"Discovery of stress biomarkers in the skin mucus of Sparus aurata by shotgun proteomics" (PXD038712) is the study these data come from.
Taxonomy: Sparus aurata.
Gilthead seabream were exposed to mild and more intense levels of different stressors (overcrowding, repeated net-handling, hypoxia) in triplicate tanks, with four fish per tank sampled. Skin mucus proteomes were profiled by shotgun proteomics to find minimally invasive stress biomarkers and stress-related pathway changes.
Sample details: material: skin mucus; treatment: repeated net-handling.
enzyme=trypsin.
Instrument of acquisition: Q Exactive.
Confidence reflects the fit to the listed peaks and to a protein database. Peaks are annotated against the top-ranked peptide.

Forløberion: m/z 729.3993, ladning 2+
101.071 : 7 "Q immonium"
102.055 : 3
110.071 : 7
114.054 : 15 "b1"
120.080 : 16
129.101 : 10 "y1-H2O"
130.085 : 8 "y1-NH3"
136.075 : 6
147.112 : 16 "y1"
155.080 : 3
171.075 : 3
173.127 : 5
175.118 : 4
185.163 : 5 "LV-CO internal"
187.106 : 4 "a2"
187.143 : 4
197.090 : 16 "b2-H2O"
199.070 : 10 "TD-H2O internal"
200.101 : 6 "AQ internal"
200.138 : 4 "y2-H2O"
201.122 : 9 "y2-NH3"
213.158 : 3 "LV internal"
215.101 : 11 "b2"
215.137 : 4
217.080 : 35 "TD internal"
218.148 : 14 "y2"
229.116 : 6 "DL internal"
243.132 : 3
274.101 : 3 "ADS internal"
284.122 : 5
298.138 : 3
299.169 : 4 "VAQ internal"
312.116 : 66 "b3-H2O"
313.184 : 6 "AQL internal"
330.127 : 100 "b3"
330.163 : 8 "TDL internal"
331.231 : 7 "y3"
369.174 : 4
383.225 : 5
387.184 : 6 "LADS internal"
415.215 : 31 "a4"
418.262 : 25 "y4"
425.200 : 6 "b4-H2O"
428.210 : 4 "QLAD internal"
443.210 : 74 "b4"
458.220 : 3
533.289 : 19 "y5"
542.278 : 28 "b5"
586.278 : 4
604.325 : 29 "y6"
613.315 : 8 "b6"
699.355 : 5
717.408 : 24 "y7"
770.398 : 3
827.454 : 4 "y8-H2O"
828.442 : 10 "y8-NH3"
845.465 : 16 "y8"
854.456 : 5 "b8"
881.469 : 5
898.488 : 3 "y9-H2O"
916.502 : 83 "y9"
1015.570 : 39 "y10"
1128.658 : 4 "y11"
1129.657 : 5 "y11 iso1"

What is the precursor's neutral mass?
1456.784 Da, obtained as 2 × (m/z − 1.00728).

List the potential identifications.
1. [Acetyl]-ATDLVAQLADSLAK: 0.99